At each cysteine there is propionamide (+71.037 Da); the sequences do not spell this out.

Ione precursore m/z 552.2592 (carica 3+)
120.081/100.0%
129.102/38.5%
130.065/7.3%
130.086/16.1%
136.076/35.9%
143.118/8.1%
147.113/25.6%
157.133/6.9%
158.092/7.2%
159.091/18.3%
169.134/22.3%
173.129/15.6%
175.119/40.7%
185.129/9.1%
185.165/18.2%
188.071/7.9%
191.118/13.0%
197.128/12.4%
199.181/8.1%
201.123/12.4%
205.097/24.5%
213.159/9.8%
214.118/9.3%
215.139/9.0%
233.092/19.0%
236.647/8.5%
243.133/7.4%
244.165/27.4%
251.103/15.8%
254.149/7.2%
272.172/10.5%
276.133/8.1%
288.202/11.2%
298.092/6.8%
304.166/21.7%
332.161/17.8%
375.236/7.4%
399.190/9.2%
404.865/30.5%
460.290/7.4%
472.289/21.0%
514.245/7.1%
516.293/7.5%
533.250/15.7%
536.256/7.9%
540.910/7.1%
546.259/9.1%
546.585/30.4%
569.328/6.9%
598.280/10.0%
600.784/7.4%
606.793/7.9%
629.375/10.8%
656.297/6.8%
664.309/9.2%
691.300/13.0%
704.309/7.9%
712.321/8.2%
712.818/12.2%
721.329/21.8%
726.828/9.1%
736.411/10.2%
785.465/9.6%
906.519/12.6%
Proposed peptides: unassigned
Precursor neutral mass: 1653.756 Da

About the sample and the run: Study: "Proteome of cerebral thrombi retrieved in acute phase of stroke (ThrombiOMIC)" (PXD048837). Source species: Homo sapiens. The sample: material: cerebral thrombus; clinical group: acute ischemic stroke with large vessel occlusion; treatment: mechanical thrombectomy; extract: gel portion 130-40 kDa, in-gel tryptic digest. Digested with trypsin. Mass spectrometer Q Exactive, fragmentation HCD.